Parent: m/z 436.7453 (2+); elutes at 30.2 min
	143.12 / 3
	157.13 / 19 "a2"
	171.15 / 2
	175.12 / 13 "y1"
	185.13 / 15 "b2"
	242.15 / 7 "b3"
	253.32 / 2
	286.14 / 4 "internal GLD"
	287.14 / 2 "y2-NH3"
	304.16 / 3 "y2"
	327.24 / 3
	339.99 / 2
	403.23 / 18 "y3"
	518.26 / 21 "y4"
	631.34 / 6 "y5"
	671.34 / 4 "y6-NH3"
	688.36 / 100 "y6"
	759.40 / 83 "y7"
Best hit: IAGLDVER
Confidence: 99%
Next best: none found
Modified residues: none
Molecular formula: C37H65N11O13
Calculated monoisotopic mass: 871.4763 Da
Explained intensity: 96%
Cleavages seen: 7 of 7
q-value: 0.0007
Neutral mass: 871.476 Da

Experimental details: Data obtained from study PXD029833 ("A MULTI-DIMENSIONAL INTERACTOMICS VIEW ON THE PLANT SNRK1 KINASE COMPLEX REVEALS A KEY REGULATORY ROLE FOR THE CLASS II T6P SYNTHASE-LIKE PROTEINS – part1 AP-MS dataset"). The specimen is from Arabidopsis thaliana. For digestion, trypsin was used.